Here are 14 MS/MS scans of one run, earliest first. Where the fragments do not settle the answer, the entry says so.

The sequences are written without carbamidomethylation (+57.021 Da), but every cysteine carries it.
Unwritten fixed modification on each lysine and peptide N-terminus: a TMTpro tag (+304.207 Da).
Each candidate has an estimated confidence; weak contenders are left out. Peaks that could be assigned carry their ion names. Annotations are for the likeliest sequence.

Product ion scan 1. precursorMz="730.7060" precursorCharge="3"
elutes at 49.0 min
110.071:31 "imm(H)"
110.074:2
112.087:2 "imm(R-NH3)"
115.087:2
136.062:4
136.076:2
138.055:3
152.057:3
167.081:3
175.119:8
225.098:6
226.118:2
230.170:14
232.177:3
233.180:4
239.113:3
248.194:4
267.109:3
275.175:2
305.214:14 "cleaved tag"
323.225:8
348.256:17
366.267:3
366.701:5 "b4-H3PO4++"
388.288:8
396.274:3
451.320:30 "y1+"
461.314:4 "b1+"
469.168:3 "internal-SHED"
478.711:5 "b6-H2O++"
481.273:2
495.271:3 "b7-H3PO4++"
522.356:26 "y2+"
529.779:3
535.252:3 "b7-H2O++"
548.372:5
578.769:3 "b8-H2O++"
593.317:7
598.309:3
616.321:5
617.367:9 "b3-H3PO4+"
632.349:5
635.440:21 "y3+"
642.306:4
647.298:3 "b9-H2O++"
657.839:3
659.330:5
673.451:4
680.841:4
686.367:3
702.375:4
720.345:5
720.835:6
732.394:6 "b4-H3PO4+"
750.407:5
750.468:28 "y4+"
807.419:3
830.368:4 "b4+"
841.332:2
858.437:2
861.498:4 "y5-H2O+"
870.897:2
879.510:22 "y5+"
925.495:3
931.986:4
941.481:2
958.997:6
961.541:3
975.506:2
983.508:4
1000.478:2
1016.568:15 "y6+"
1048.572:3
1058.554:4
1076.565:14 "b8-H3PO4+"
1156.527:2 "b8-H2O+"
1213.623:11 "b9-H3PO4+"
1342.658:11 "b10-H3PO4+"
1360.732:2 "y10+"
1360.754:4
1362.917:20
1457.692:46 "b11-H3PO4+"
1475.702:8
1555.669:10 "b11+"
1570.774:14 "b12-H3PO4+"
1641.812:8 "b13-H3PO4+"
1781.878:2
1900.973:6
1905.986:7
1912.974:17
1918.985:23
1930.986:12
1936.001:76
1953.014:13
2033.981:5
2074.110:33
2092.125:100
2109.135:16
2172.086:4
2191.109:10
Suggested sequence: RS(+79.97)SDGSLSHEDLAK - 0.55; or RSS(+79.97)DGSLSHEDLAK - 0.40

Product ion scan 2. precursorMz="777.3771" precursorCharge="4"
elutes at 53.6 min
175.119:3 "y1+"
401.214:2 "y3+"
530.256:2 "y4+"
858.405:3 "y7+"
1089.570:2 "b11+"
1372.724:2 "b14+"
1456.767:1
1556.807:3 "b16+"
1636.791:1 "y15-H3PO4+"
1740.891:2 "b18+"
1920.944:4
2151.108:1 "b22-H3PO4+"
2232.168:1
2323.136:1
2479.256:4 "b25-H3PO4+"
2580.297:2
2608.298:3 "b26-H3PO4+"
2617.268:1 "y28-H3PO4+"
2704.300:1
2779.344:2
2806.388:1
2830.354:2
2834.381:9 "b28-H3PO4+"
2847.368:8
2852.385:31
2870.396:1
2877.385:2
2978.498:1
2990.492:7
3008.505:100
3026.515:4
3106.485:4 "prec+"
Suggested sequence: SGGGGGGGAARPVSPSPSVLS(+79.97)EGRDEPER - 0.75; or SGGGGGGGAARPVSPSPS(+79.97)VLSEGRDEPER - 0.10

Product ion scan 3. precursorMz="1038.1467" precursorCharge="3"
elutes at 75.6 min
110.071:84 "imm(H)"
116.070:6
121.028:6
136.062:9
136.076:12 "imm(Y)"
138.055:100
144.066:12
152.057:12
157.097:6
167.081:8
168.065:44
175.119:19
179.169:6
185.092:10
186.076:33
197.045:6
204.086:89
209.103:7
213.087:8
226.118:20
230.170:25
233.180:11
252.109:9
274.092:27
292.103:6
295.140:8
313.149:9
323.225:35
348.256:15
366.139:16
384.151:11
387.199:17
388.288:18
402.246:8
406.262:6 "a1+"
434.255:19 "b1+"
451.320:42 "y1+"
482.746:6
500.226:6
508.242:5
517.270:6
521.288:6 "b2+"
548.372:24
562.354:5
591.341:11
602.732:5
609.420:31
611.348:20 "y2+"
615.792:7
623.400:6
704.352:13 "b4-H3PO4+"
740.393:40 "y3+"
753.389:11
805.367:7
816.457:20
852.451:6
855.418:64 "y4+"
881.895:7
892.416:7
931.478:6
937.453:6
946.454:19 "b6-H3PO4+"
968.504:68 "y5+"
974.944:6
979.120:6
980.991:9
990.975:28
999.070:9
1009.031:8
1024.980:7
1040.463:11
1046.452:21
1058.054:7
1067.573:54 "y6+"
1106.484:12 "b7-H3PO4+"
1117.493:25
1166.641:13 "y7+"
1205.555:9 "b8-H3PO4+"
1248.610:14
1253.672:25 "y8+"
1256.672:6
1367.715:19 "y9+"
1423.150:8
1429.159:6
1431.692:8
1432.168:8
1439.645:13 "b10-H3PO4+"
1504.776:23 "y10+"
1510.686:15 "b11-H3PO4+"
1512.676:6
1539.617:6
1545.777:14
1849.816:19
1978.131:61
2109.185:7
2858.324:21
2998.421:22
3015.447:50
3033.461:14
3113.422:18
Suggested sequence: ESNS(+79.97)NQCVYAAHNSVVIDECK - 0.95

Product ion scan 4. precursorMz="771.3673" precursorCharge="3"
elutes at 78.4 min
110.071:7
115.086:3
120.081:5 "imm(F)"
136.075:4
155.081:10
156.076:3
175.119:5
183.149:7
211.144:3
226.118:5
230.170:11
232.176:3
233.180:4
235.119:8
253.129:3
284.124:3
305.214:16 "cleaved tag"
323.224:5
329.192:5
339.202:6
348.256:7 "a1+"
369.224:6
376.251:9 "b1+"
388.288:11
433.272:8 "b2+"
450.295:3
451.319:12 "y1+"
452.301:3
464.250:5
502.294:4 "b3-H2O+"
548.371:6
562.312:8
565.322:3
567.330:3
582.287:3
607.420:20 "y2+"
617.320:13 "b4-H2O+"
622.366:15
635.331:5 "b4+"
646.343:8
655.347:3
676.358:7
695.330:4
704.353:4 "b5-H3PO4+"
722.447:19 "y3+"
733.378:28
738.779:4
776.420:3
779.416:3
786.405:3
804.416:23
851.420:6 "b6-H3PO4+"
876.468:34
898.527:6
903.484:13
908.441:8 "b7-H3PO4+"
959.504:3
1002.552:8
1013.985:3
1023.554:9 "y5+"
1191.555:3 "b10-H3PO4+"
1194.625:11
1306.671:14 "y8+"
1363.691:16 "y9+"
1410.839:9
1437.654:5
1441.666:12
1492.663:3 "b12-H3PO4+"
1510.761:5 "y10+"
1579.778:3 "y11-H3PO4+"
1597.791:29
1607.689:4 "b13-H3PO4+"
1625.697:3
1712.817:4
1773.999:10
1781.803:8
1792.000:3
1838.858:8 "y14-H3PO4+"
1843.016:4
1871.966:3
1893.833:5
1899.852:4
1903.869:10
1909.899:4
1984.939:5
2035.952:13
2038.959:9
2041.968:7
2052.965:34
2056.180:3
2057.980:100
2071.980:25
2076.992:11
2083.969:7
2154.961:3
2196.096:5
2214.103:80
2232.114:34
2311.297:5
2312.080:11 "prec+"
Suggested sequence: AGSDS(+79.97)FGPGEWDDRK - 0.85; or AGS(+79.97)DSFGPGEWDDRK - 0.15

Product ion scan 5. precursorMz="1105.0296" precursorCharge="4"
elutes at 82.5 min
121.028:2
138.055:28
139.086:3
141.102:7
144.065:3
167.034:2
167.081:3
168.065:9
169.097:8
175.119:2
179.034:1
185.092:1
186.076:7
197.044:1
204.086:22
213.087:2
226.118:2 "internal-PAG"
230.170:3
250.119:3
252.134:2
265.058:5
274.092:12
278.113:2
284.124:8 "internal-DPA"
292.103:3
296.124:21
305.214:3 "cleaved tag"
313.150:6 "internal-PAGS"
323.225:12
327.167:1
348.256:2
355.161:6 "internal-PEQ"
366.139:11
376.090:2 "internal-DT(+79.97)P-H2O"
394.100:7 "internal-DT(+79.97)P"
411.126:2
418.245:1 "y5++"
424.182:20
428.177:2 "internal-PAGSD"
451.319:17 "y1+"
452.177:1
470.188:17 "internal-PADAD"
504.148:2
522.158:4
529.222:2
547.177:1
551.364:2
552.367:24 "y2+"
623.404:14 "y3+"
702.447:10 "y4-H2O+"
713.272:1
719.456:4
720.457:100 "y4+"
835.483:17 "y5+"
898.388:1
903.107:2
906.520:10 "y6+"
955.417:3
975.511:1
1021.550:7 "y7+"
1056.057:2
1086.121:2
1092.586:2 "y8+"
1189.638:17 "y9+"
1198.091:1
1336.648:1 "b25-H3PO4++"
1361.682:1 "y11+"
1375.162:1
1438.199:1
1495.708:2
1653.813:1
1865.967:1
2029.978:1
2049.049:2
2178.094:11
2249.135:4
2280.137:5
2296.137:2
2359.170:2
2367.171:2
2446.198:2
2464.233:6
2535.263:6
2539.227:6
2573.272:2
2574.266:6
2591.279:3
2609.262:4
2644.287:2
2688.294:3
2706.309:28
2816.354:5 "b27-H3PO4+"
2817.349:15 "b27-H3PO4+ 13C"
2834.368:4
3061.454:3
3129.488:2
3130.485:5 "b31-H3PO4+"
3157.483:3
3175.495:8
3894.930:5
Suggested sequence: SPEQPAGSDT(+79.97)PSELVLSGHGPAAEASGAAGDPADADPATK - 0.35; or SPEQPAGSDTPSELVLS(+79.97)GHGPAAEASGAAGDPADADPATK - 0.15; or SPEQPAGS(+79.97)DTPSELVLSGHGPAAEASGAAGDPADADPATK - 0.15; or SPEQPAGSDTPSELVLSGHGPAAEAS(+79.97)GAAGDPADADPATK - 0.10

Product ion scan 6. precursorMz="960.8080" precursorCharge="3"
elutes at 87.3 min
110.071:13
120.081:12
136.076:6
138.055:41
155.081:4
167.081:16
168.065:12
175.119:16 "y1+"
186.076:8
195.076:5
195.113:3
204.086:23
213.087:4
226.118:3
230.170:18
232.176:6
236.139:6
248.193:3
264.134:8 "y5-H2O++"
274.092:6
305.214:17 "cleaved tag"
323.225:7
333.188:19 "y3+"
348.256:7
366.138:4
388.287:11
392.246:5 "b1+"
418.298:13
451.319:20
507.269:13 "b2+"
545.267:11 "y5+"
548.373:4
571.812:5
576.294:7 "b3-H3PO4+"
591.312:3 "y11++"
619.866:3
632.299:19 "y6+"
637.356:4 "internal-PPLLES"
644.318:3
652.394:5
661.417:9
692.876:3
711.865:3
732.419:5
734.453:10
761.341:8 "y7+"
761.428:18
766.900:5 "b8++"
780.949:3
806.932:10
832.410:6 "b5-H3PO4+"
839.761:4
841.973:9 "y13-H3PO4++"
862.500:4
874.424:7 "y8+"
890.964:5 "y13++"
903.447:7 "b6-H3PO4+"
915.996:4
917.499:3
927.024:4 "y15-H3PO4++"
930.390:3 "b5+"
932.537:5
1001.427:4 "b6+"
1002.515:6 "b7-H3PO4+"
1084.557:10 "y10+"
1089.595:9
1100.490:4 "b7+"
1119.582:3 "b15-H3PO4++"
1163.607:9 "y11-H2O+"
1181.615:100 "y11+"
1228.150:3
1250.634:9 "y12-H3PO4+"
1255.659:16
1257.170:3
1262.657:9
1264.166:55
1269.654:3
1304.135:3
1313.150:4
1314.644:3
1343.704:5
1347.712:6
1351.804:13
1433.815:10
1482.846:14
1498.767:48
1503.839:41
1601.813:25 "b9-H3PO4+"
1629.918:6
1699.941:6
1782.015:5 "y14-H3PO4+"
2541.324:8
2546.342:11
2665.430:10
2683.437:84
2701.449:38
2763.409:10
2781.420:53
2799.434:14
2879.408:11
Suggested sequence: SDS(+79.97)QQAVKS(+79.97)PPLLESPDASR - 0.99

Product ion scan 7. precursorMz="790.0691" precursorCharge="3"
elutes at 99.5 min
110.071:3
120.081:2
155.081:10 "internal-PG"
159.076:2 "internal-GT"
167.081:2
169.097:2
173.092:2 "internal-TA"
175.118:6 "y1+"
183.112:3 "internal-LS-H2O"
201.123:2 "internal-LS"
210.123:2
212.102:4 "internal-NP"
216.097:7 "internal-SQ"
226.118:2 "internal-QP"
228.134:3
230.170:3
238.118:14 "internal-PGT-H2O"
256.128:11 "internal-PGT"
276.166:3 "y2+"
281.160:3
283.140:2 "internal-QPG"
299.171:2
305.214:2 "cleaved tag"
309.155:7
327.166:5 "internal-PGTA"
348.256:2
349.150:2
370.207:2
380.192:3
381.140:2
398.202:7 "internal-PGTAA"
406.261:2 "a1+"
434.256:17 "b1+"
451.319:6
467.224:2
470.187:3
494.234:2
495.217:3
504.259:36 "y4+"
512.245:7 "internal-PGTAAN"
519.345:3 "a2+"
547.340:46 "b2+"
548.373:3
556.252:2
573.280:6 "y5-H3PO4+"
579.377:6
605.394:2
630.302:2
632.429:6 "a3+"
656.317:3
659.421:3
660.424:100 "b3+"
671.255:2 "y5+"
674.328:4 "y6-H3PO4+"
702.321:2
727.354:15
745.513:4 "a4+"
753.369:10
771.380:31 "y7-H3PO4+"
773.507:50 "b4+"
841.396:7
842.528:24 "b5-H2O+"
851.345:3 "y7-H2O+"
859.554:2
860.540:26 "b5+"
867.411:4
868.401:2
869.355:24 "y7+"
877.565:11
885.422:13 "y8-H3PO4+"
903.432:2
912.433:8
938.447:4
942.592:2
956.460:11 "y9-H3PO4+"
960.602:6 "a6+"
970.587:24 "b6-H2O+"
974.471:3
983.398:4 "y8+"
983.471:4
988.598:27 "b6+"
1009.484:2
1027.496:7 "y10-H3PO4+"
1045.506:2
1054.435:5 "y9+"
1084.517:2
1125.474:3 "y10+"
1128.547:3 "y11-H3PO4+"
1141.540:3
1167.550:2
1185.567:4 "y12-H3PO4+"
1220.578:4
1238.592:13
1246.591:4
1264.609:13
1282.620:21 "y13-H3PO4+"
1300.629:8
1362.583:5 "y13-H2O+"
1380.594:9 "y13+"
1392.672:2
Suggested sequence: ELLLSQPGTAANPTS(+79.97)PMTR - 0.99

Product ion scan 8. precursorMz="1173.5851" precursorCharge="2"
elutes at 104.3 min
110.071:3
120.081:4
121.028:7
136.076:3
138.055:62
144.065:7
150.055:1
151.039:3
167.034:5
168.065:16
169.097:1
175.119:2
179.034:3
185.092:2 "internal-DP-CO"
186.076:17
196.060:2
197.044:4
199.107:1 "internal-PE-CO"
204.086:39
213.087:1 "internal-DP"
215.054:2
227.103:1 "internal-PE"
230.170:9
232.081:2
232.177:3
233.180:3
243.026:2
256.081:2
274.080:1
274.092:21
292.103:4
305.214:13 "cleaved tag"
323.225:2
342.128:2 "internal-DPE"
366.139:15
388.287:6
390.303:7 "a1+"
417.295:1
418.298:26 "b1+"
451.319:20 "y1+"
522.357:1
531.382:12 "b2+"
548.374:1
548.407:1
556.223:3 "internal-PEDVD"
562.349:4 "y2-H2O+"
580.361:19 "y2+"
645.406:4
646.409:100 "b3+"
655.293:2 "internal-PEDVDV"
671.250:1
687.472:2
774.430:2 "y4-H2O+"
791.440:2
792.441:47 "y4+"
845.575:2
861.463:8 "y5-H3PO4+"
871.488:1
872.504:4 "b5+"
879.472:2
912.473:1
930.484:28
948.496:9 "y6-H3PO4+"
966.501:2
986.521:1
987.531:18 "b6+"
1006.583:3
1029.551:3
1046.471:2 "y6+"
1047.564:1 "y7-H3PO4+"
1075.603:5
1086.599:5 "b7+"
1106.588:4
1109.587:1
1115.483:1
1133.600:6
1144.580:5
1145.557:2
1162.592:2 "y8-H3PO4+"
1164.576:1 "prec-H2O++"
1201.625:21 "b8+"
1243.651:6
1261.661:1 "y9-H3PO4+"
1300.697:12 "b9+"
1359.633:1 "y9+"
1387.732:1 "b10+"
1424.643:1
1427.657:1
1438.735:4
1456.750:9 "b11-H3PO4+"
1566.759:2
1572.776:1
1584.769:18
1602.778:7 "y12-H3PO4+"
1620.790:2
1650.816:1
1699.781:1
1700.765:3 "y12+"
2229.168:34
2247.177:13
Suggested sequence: LLDPEDVDVSS(+79.97)PDEK - 0.95

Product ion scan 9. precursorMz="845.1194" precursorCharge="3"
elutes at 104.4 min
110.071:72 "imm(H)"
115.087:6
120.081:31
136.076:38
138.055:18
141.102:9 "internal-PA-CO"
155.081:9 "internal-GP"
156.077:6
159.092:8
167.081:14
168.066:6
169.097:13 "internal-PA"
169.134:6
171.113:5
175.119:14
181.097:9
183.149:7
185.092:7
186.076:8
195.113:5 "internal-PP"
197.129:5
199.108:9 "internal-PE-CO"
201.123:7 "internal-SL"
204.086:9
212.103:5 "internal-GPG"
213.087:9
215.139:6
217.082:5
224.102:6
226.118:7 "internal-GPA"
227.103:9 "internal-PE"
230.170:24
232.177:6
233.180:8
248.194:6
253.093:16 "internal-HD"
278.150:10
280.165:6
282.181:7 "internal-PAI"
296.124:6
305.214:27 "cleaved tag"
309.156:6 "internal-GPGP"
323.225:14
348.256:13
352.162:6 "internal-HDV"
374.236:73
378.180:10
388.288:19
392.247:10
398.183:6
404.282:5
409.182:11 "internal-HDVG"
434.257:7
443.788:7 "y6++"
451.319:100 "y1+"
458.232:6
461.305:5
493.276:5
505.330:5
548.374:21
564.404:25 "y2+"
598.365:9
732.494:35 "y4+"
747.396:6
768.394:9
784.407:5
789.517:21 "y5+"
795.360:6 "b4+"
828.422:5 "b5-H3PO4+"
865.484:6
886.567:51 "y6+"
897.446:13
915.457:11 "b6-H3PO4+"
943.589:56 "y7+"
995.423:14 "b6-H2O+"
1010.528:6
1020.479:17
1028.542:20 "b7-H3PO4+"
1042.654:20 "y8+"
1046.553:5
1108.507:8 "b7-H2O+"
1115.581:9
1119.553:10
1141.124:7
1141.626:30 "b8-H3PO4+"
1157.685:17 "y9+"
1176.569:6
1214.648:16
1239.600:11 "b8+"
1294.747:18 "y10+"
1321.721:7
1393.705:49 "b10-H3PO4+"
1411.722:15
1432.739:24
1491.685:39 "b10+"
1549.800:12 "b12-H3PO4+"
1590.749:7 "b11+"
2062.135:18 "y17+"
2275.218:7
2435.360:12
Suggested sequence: S(+79.97)PPEMSLLHDVGPGPAIK - 0.99

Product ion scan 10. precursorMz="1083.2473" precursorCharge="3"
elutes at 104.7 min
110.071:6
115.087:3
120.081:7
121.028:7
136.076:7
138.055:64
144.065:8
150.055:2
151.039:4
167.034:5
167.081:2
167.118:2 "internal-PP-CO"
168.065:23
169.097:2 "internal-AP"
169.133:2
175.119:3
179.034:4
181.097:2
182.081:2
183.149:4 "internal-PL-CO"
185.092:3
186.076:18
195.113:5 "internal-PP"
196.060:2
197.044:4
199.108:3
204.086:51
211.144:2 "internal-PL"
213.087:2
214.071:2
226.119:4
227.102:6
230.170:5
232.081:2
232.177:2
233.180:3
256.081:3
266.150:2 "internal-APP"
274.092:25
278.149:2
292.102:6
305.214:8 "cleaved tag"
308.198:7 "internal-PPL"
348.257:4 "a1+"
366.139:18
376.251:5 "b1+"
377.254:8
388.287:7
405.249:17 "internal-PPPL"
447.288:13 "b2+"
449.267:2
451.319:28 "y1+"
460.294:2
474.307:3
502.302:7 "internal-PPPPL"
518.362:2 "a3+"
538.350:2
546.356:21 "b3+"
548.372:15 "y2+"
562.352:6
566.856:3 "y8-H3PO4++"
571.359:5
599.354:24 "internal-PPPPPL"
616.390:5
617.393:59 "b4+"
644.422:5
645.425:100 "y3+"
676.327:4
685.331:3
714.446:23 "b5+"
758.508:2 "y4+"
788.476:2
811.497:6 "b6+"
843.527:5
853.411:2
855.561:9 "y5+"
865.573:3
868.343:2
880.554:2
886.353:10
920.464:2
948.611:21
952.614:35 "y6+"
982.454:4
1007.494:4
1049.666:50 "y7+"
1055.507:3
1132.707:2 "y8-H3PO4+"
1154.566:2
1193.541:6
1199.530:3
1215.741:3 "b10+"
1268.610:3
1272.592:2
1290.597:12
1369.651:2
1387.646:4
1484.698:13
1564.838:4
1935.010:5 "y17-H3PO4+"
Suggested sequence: AAVAPPPPPLPGSSNSGSET(+79.97)PPPLPPK - 0.80

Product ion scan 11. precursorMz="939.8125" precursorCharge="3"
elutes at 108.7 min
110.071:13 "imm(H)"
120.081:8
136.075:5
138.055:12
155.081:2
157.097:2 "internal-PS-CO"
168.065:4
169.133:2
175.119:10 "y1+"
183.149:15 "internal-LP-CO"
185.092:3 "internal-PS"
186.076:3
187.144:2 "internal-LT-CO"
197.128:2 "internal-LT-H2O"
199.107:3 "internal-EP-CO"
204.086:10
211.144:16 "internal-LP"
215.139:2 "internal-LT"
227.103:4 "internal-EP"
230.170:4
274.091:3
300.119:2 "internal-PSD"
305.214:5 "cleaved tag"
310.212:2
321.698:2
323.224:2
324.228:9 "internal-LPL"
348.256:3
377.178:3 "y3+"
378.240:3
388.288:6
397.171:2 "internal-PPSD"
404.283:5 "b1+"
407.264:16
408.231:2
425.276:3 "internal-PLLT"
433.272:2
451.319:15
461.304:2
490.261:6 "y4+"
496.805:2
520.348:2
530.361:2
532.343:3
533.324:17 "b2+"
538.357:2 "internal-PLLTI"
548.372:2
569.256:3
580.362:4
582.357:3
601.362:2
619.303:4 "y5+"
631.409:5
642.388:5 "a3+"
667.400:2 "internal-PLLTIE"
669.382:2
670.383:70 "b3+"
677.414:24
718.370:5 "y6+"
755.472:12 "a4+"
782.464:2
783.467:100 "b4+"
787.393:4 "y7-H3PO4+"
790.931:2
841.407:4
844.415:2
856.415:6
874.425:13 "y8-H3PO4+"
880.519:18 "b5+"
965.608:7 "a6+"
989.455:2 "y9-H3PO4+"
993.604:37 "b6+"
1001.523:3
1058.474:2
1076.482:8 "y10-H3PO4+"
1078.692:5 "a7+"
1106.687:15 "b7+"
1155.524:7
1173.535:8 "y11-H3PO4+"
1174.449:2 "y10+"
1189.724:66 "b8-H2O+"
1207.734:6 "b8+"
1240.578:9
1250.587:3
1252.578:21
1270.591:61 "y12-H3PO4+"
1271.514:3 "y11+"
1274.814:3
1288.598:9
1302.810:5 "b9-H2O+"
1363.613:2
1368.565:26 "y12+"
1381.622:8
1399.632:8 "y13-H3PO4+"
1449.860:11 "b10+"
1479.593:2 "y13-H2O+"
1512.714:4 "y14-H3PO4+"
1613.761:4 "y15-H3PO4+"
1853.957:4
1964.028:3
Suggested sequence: VEHLPLLTIEPPSDSS(+79.97)VELSDR - 0.80; or VEHLPLLTIEPPSDS(+79.97)SVELSDR - 0.20

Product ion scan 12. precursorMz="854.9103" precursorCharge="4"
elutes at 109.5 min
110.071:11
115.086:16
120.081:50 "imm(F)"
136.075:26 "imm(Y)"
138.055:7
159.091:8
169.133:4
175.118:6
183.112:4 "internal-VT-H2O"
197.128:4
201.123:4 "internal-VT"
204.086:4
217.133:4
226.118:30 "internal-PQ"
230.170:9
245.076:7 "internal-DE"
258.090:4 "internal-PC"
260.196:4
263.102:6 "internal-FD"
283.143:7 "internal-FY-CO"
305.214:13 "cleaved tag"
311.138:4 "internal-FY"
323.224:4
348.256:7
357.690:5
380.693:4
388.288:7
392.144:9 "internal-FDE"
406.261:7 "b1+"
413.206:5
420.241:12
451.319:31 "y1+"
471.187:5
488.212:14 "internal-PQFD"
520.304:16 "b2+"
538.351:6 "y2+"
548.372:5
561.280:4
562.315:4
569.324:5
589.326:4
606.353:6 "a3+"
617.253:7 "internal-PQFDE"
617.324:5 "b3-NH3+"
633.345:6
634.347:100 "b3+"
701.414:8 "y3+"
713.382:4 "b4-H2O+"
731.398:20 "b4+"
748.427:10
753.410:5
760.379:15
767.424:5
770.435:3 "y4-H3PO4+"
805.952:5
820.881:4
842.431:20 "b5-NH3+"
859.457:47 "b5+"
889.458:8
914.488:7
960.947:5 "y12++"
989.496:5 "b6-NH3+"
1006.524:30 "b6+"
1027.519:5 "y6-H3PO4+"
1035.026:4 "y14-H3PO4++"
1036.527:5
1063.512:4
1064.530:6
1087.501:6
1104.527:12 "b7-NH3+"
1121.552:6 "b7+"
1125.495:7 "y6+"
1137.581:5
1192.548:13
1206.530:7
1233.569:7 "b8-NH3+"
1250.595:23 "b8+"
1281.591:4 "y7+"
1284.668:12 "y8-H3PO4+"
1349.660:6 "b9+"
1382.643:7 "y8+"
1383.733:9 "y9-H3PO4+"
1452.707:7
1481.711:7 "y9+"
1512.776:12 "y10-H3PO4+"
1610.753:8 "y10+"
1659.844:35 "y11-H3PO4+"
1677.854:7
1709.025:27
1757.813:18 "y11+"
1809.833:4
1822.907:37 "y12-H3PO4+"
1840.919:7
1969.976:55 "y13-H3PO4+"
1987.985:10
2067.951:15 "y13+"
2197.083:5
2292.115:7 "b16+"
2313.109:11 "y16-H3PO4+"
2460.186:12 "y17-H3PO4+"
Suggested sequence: TNNPQFDEVFYFEVTRPCS(+79.97)YSK - 0.99

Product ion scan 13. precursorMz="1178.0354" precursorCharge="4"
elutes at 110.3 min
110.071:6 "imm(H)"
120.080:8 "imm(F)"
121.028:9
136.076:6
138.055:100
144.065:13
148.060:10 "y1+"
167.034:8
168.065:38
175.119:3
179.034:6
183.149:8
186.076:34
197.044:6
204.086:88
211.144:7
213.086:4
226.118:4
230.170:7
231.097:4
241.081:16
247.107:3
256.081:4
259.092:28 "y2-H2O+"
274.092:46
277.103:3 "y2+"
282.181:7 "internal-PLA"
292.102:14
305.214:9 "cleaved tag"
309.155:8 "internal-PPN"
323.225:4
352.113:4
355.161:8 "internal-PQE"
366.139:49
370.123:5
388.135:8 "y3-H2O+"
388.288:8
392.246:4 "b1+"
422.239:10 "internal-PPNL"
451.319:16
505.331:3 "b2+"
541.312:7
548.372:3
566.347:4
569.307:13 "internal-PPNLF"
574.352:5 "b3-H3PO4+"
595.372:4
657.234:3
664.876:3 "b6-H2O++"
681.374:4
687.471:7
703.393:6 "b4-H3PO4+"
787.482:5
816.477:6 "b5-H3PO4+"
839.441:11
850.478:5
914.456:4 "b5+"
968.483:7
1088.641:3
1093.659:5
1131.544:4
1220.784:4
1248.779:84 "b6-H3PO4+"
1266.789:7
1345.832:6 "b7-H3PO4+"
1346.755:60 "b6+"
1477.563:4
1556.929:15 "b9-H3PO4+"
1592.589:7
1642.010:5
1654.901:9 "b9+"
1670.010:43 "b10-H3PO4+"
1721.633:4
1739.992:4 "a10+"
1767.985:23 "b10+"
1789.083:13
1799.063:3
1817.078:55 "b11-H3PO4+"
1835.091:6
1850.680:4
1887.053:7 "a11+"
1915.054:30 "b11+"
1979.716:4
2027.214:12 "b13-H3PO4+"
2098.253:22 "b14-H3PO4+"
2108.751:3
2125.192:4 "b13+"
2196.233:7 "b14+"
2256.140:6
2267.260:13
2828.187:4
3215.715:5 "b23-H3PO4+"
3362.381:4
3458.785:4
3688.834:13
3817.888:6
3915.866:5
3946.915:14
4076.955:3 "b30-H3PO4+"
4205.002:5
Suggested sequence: SIS(+79.97)EIKPPNLFPLAPQEITHCHDEDDDEEEEEEE - 0.90

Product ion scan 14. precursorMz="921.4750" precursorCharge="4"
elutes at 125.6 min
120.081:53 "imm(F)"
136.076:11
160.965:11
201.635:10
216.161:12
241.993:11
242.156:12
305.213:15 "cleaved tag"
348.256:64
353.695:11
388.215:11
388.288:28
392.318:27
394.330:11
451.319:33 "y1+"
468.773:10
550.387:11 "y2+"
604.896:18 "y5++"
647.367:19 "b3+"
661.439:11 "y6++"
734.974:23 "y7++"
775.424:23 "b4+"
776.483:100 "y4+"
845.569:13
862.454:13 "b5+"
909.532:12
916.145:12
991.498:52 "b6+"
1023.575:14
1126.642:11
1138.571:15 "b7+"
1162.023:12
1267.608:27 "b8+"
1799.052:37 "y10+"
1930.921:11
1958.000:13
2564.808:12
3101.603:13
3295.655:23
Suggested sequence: NIDQSEFEGFS(+79.97)FVNSEFLKPEVK - 0.75; or NIDQSEFEGFSFVNS(+79.97)EFLKPEVK - 0.20

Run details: Source organism: Rattus norvegicus. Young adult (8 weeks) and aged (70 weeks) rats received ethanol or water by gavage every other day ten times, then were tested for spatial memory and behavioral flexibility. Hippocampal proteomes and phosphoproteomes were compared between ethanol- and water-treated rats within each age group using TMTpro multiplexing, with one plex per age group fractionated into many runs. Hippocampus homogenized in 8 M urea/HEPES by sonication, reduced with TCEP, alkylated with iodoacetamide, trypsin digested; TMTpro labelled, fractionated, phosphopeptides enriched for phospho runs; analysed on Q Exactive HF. Recorded for this sample: material: hippocampus; time: aged (70 weeks old at start); extract: phosphopeptide enrichment; tmt mix: ethanol gavage and water gavage rats; fraction: 4. Cleaved with trypsin. Source instrument: Q Exactive HF.